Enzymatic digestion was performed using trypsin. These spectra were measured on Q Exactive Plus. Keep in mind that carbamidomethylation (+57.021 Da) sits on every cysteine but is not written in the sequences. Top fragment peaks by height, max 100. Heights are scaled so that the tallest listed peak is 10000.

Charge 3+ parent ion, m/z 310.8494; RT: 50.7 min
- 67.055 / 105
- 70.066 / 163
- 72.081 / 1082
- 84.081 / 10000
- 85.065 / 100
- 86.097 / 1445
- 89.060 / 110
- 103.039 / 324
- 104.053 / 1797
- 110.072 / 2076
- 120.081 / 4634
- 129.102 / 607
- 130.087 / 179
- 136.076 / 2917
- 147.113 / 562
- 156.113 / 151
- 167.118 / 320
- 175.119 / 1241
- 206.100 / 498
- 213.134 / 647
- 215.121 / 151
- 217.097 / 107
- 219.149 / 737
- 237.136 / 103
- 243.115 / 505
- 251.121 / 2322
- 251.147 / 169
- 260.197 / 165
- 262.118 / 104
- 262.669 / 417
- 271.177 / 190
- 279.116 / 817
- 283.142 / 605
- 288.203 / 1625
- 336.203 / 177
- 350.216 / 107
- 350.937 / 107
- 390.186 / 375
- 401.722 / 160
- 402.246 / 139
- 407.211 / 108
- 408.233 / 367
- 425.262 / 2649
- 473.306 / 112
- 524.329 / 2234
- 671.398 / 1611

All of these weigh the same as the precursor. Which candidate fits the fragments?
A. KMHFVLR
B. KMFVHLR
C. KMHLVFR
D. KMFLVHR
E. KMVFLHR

Best fit: B

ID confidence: 99%
Explained peaks:
- y1, 175.119
- y2, 288.203
- y3, 425.262
- y3^2, 213.134
- y4, 524.329
- y4^2, 262.669
- y5, 671.398
- y5^2, 336.203
- y6^2, 401.722
- b3, 407.211
- y2-17, 271.177
- y3-17, 408.233
- b2-17, 243.115
- b3-17, 390.186
- internal VH, 237.136
- internal MF-28, 251.121
- internal MF, 279.116
- internal VHL, 350.216
- imm. V, 72.081
- imm. K-17, 84.081
- imm. L/I, 86.097
- imm. M, 104.053
- imm. H, 110.072
- imm. F, 120.081